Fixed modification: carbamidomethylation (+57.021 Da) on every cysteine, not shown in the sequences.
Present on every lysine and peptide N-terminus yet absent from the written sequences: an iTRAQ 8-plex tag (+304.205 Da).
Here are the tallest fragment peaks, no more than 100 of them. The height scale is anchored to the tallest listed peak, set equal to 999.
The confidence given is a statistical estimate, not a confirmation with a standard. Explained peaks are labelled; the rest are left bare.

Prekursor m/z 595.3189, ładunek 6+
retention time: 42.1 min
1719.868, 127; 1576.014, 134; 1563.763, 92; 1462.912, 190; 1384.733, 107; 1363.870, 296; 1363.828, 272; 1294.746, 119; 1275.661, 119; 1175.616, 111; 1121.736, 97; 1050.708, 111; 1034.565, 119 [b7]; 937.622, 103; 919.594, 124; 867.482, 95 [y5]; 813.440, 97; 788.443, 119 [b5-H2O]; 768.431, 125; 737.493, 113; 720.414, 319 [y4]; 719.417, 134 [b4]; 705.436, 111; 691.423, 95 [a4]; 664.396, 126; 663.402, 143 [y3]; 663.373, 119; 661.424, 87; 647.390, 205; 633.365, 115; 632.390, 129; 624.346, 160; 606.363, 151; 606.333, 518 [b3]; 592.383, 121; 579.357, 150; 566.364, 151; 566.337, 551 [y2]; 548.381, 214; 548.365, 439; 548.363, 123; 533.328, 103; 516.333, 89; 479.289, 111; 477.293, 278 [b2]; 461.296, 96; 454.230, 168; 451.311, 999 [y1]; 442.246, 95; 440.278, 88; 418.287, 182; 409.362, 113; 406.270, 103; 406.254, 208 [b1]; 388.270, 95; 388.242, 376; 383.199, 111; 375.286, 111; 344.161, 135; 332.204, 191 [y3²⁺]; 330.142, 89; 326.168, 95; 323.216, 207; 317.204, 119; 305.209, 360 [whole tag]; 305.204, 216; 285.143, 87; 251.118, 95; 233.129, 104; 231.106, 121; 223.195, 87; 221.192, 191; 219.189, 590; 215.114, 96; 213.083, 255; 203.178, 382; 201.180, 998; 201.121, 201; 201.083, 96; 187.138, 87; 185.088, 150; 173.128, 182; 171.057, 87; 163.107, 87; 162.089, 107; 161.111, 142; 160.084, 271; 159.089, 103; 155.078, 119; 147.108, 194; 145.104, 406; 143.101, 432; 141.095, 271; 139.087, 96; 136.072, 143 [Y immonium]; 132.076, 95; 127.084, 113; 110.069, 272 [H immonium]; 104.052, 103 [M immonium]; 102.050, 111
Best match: TAELSLDQFHDKTPYTIMFGPDK (confidence 0.90)
Modifications: only the fixed ones
Molecular formula: C141[13C]21H252N37[15N]3O47S
Calculated monoisotopic mass: 3565.8895 Da
Cleavages seen: 10 of 22
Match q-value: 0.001
Source protein: Calnexin (Canx, P35564)
Organism: Mus musculus
Neutral mass: 3565.870 Da
Residues whose order the peaks leave open: S5-D7, Q8-M18

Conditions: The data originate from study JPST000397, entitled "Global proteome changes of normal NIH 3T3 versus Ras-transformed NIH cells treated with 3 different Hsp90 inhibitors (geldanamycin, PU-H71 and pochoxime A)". Species: Mus musculus. Sample conditions: material: cultured fibroblast cells; time: 24 h treatment; medium: DMEM with 10% fetal bovine serum; mixed in run: normal NIH-3T3 and Ras-transformed NIH-3T3 cells treated with vehicle (DMSO), geldanamycin, PU-H71 or pochoxime A. Proteins were cut into peptides with trypsin. Spectra from TripleTOF 5600.